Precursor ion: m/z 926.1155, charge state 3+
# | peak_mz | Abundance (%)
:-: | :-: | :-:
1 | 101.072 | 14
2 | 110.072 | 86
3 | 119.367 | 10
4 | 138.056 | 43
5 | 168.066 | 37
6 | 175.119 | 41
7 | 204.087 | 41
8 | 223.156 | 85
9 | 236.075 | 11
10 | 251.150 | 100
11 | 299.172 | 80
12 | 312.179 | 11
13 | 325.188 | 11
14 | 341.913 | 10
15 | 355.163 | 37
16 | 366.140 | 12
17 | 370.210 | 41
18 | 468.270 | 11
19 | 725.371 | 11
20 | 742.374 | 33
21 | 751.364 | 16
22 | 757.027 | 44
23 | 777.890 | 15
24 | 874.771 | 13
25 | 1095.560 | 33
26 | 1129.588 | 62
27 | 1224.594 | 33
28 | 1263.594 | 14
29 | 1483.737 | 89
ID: HLEEELKC(cam)QEQKEEQLQEGVHR (0.90)
PTMs: carbamidomethylation on C8; Monoisotopic mass: 2775.3246 Da; Precursor error: +0.0 ppm; Intensity explained: 48%
Ions assigned:
- y1+, 175.119
- y2+, 312.179
- y4+, 468.270
- y6+, 725.371
- y9+, 1095.560
- y10+, 1224.594
- y20++, 1263.594
- b2+, 251.150
- b6+, 751.364
- a2+, 223.156
- int. QLQ, 370.210
- imm. Q, 101.072
- imm. H, 110.072

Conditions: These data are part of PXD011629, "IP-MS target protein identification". Proteins were proteolysed with trypsin. Fragment ions were generated by HCD.